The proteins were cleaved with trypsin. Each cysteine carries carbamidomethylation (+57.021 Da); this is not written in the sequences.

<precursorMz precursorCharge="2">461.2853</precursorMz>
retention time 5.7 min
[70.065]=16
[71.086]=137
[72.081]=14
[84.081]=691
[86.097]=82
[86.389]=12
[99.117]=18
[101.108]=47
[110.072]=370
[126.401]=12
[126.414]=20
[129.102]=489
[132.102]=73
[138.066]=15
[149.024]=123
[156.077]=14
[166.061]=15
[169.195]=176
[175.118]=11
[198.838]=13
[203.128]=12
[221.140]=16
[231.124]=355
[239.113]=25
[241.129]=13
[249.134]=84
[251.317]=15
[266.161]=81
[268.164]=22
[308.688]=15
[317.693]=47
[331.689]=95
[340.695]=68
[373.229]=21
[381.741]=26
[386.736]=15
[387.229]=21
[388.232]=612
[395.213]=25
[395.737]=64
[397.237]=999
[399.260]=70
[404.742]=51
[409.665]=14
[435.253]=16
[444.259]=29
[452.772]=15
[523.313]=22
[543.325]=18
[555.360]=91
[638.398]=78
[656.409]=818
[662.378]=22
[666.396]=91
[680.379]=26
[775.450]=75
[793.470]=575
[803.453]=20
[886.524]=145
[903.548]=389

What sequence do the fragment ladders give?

The uncharged mass of the precursor at m/z 461.2853 (2+) is 920.556 Da.

Stepping through the y ions from the C-terminus, beginning from water plus a proton (19.018):
y1 132.102: +113.084 = L/I
y? 399.260: +267.158 = unidentified residues
y? 555.360: +156.100 = R
y? 656.409: +101.049 = T
y? 793.470: +137.061 = H
From the final y ion to the full peptide (MH+): 128.09 = K

b-ion series, N-terminus onward, starting at 1.007 (a proton):
b2 266.161: +265.154 = maybe H + K; order not shown
b4 523.313: +257.152 = maybe E + K, or R + T; order not shown

Sequence with mass gaps: KHTR[gap 267.158]L. Any L could be I.

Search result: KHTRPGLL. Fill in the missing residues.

267.158 Da is PGL, whose residues add up to 267.158.
Its calculated mass is 920.556 Da, and the precursor gives 920.556.

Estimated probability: 0.99
What each peak is:
* 70.065 = imm. P
* 84.081 = imm. K-NH3
* 86.097 = imm. L/I
* 101.108 = a(1)
* 110.072 = imm. H
* 132.102 = y(1)
* 239.113 = internal HT
* 249.134 = b(2)-NH3
* 266.161 = b(2)
* 268.164 = internal PGL
* 386.736 = b(7)-H2O(2+)
* 387.229 = b(7)-NH3(2+)
* 388.232 = y(7)-H2O(2+)
* 395.213 = internal HTR
* 395.737 = b(7)(2+)
* 397.237 = y(7)(2+)
* 399.260 = y(4)
* 452.772 = precursor-NH3(2+)
* 523.313 = b(4)
* 555.360 = y(5)
* 638.398 = y(6)-H2O
* 656.409 = y(6)
* 775.450 = y(7)-H2O
* 793.470 = y(7)